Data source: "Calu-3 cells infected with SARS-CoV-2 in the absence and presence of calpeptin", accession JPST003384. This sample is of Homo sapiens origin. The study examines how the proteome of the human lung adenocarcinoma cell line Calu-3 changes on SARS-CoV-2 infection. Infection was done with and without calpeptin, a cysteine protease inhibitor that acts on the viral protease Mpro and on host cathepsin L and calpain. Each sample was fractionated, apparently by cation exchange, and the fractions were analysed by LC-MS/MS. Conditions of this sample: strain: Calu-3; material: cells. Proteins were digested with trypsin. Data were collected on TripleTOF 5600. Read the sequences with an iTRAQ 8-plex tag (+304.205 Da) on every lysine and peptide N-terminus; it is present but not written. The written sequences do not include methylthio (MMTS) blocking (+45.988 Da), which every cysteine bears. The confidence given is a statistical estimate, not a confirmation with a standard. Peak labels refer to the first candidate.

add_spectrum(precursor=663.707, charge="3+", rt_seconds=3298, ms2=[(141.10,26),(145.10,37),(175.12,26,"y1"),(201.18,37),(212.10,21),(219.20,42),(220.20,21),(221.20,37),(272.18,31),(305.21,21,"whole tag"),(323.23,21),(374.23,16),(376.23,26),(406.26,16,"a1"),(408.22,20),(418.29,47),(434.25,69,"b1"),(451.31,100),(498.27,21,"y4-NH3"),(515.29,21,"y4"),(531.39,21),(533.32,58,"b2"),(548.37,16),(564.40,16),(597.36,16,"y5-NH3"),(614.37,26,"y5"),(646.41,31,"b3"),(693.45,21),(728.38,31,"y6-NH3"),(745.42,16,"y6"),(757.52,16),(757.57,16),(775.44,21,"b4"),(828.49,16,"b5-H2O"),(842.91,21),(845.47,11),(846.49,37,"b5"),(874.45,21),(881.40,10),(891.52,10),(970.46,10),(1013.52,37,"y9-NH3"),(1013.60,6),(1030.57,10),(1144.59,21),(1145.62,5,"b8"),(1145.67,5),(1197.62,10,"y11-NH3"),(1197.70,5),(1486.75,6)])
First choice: EVLEALGEVMVSRPR
Probability: 0.99
Competing matches: none in contention
Monoisotopic mass: 1988.1032 Da
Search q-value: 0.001
Protein match: ATP-binding cassette sub-family F member 1 (ABCF1, Q8NE71)
Organism: Homo sapiens